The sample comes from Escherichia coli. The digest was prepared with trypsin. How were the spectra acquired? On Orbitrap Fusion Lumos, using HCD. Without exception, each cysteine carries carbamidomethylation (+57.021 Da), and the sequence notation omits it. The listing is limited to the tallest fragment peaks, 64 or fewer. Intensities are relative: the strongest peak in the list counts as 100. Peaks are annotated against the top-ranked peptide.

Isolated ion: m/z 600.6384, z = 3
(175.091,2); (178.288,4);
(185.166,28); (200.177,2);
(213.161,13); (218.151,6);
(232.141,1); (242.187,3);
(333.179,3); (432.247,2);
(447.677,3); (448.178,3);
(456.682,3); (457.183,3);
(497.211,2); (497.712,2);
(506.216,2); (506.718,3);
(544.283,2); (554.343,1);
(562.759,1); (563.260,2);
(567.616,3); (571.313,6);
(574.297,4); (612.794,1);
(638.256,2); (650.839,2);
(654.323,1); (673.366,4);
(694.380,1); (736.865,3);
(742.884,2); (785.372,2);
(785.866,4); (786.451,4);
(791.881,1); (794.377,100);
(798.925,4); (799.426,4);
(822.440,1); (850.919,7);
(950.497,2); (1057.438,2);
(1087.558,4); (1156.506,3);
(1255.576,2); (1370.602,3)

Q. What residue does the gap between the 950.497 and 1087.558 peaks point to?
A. Delta = 137.061; match: histidine (H) (residue mass 137.059).

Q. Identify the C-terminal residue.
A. The residue is lysine (K).

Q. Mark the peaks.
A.
185.166: a(2)
213.161: b(2)
218.151: y(2)
333.179: y(3)
432.247: y(4)
544.283: y(9)²⁺
567.616: y(15)³⁺
650.839: y(11)²⁺
694.380: y(6)
736.865: y(13)²⁺
785.372: y(14)-H2O²⁺
785.866: y(14)-NH3²⁺
791.881: b(14)²⁺
794.377: y(14)²⁺
822.440: y(7)
850.919: y(15)²⁺
950.497: y(8)
1087.558: y(9)

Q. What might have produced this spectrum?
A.
- VIN[+0.9840]GDNVHQQYVVDAK [99%]